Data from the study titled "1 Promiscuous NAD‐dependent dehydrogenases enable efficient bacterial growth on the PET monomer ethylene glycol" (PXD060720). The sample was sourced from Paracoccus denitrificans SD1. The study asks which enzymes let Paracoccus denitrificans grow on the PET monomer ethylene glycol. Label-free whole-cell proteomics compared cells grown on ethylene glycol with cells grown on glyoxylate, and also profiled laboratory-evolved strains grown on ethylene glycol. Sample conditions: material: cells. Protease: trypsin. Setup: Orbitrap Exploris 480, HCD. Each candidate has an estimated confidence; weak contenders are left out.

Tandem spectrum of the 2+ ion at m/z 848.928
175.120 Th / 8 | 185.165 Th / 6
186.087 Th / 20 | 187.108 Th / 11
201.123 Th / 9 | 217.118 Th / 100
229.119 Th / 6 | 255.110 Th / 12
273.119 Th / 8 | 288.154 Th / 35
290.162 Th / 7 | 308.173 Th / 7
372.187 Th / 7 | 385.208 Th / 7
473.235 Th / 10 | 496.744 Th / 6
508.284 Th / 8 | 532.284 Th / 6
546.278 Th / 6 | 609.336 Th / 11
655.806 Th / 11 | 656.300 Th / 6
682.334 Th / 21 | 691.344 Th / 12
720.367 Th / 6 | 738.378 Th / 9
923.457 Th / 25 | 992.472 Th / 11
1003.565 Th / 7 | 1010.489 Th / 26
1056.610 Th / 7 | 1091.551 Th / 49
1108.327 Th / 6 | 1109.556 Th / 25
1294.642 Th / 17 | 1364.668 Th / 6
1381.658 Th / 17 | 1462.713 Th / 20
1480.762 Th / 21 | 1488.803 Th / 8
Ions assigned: y2 +TP = 217.118 | b3 +GIH = 308.173 | b5 +SL = 508.284 | b6 +T = 609.336 | b7 +E = 738.378 | b9 +GQ = 923.457 | b10 +S = 1010.489 | b11 +V = 1109.556 | b13 +GQ = 1294.642 | b14 +S = 1381.658 | b14^2+ = 691.344 | b15 +V = 1480.762 | y4-18 = 385.208 | b3-18 = 290.162 | b7-18 = 720.367 | b10-18 = 992.472 | b10-18^2+ = 496.744 | b11-18 = 1091.551 | b11-18^2+ = 546.278 | b14-18^2+ = 682.334 | b15-18 = 1462.713 | internal-GQ = 186.087 | internal-SV = 187.108 | internal-SL = 201.123 | internal-GQS-18 = 255.110 | internal-GQS = 273.119 | internal-SVT = 288.154 | internal-GQSV = 372.187
Leading candidate: GIHSLTEGQSVGQSVTP - 99%
Modifications: none
Theoretical neutral mass: 1695.8428 Da
Bond coverage: 10 of 16
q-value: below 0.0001
Protein match: Efflux transporter, RND family, MFP subunit (Pden_2654, A1B5E7)
Residues: 350-366
Measured neutral mass: 1695.841 Da